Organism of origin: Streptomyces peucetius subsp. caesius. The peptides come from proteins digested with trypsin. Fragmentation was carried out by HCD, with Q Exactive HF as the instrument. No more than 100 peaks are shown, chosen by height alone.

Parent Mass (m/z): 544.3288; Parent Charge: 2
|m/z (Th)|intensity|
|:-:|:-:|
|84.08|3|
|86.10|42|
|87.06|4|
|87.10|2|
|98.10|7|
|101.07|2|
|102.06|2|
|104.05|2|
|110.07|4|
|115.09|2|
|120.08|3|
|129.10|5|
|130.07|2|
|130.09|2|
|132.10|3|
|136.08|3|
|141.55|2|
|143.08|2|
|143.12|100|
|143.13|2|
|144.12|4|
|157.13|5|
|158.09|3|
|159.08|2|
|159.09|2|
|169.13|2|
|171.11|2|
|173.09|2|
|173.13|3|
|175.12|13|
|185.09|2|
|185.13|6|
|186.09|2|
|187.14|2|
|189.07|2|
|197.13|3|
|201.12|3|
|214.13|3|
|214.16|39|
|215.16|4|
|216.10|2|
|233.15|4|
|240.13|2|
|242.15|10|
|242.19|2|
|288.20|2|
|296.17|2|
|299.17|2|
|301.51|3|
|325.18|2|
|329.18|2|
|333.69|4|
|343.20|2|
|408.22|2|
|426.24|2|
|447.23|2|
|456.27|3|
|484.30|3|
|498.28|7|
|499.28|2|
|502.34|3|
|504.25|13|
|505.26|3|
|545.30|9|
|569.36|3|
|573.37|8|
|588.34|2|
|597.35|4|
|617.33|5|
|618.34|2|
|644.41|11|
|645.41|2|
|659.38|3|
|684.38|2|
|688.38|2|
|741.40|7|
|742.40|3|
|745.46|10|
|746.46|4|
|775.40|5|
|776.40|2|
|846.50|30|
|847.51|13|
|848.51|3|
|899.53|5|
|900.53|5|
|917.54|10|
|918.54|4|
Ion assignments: immonium L/I 86.10, immonium L/I iso1 87.10, int AA-28 115.09, int AA 143.08, a1 143.12, a1 iso1 144.12, y1-17 158.09, b1 171.11, int AT 173.09, y1 175.12, a2 214.16, a2 iso1 215.16, b2 242.15, y2 288.20, b3-18 325.18, b3 343.20, b4-18 426.24, y4 502.34, y5 573.37, y6 644.41, y6 iso1 645.41, y7 745.46, y7 iso1 746.46, y8 846.50, y8 iso1 847.51, y8 iso2 848.51, y9-18 899.53, y9-18 iso1 900.53, y9 917.54, y9 iso1 918.54
Interpretation: (cam)-LATTAATLLR
Probability correct: 0.90
Close rivals: none
PTMs: carbamidomethylation on the N-terminus
Chemical formula: C47H86N14O15
Theoretical neutral mass: 1086.6397 Da
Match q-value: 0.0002
From protein: Large ribosomal subunit protein uL13 (rplM, A0ABY6IAY3)
Location: 28-37
Neutral mass: 1086.643 Da